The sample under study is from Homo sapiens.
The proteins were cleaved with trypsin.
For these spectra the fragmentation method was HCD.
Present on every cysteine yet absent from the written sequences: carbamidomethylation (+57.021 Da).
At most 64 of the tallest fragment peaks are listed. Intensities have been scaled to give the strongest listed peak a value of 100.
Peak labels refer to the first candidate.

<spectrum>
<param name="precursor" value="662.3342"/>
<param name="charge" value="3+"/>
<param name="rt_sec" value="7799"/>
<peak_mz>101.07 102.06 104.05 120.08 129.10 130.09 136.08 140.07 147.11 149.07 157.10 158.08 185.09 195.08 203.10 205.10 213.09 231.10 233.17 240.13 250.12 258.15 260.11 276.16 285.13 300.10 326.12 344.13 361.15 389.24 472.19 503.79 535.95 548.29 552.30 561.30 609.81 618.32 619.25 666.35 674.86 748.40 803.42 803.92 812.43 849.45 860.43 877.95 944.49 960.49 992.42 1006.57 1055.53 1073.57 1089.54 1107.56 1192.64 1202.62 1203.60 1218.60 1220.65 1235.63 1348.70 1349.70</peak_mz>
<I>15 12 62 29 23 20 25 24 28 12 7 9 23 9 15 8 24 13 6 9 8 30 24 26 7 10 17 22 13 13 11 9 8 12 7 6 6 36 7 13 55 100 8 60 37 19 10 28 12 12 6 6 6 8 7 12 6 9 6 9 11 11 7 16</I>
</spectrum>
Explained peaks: 101.07: Q immonium | 102.06: a1 | 104.05: M immonium | 120.08: F immonium | 129.10: y1-H2O | 130.09: y1-NH3 | 136.08: Y immonium | 147.11: y1 | 203.10: a2 | 213.09: b2-H2O | 231.10: b2 | 258.15: y2-H2O | 260.11: MQ internal | 276.16: y2 | 344.13: b3-H2O | 361.15: TMQ internal | 389.24: y3 | 472.19: b4-H2O | 503.79: y8(2+) | 552.30: y4 | 561.30: y9(2+) | 609.81: y10-NH3(2+) | 618.32: y10(2+) | 619.25: b5-H2O | 666.35: y5 | 674.86: y11(2+) | 748.40: y12(2+) | 803.42: y13-H2O(2+) | 803.92: y13-NH3(2+) | 812.43: y13(2+) | 877.95: y14(2+) | 1006.57: y8 | 1235.63: y10
Assignment: ETMQFLNDRLANYLEK, probability 0.99
Monoisotopic mass: 1983.9724 Da | Matched intensity: 71% | Bond coverage: 12 of 15 | Precursor neutral mass: 1983.981 Da | Residues the ladder does not order: E1-T2, R9-A11